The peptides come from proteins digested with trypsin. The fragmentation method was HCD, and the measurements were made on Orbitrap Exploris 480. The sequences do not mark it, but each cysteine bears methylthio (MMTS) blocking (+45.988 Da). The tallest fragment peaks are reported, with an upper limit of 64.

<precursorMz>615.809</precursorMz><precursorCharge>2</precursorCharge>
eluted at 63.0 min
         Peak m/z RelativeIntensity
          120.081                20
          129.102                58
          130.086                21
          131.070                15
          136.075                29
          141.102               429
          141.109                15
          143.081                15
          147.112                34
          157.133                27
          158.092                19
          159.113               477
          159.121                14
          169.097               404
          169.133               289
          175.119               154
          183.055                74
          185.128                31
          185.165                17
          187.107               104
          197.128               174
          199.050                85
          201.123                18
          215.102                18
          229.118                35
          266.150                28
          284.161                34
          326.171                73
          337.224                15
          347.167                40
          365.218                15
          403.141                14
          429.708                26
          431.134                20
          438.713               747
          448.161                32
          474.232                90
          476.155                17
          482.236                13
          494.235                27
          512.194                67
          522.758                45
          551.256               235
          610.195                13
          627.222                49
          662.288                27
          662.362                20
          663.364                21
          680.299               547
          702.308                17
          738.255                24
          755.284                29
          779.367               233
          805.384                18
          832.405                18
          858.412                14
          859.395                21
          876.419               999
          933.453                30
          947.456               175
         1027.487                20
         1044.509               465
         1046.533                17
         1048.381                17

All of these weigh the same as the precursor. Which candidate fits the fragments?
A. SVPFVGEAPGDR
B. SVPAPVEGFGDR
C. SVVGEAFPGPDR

Best fit: B
In terms of matched b and y ions, the counts are 8 for A, 14 for B and 4 for C.

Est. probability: 0.99
Peak identities:
m/z 175.119: y1
m/z 347.167: y3
m/z 494.235: y4
m/z 551.256: y5
m/z 680.299: y6
m/z 779.367: y7
m/z 876.419: y8
m/z 438.713: y8++
m/z 947.456: y9
m/z 474.232: y9++
m/z 1044.509: y10
m/z 522.758: y10++
m/z 187.107: b2
m/z 284.161: b3
m/z 158.092: y1-NH3
m/z 662.288: y6-H2O
m/z 858.412: y8-H2O
m/z 859.395: y8-NH3
m/z 429.708: y8-H2O++
m/z 1027.487: y10-NH3
m/z 169.097: b2-H2O
m/z 266.150: b3-H2O
m/z 159.113: a2
m/z 169.133: internal VP-CO
m/z 197.128: internal VP
m/z 201.123: internal VE-CO
m/z 229.118: internal VE
m/z 326.171: internal PVE
m/z 365.218: internal VPAP
m/z 120.081: immonium F